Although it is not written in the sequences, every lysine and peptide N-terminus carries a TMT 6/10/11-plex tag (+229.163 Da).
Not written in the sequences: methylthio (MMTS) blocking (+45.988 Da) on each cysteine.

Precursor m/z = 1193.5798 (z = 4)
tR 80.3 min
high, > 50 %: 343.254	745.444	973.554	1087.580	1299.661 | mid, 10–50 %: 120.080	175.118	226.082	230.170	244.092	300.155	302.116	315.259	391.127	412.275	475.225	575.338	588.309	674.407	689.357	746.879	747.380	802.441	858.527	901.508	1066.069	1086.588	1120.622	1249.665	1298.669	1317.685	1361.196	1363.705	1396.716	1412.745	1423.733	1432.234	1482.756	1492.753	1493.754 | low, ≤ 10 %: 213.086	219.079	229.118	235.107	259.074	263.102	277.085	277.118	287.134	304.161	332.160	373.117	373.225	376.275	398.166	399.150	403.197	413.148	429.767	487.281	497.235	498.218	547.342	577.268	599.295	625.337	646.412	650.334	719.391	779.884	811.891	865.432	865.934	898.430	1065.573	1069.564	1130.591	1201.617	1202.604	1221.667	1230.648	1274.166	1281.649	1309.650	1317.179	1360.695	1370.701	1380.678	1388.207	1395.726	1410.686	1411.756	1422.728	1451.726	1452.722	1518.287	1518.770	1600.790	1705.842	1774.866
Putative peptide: LCYVALDFENEM[Oxidation]ATAASSSSLEKSYELPDGQVITIGNER
Match probability: 0.90
Mods: oxidation on M12; Calculated monoisotopic mass: 4770.3120 Da; Intensity explained: 40%; Backbone bonds with an ion: 12 of 38; Order taken from the database: C2-E26, G30-Q31, G36-N37
Peak labels:
120.080 → Imm-F
175.118 → y1+
230.170 → cleaved tag
287.134 → y2-NH3+
300.155 → internal-ALD
304.161 → y2+
315.259 → a1+
343.254 → b1+
373.117 → internal-NEM[Oxidation]-H2O
391.127 → internal-NEM[Oxidation]
398.166 → internal-PDGQ
475.225 → y4+
497.235 → internal-PDGQV
588.309 → y5+
689.357 → y6+
802.441 → y7+
901.508 → y8+
1065.573 → y17-H2O++
1066.069 → y17-NH3++
1069.564 → y10-NH3+
1086.588 → y10+
1130.591 → y18-NH3++
1201.617 → y11+
1230.648 → y20-NH3++
1274.166 → y21-NH3++
1281.649 → y12-NH3+
1298.669 → y12+
1317.179 → y22-H2O++
1317.685 → y22-NH3++
1360.695 → y23-H2O++
1361.196 → y23-NH3++
1396.716 → y24-NH3++
1411.756 → y13+
1432.234 → y25-NH3++
1482.756 → y26-NH3++

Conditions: Sample organism: Mus musculus. Sample conditions: strain: C57BL/6J; material: quadriceps muscle; extract: TiO2 phosphopeptide enrichment (acetyl-lysine flow-through); sex: female; mixed groups: young, aged, aged + Corylin, pooled reference. Proteins were cut into peptides with trypsin. Instrument of acquisition: Orbitrap Fusion Lumos.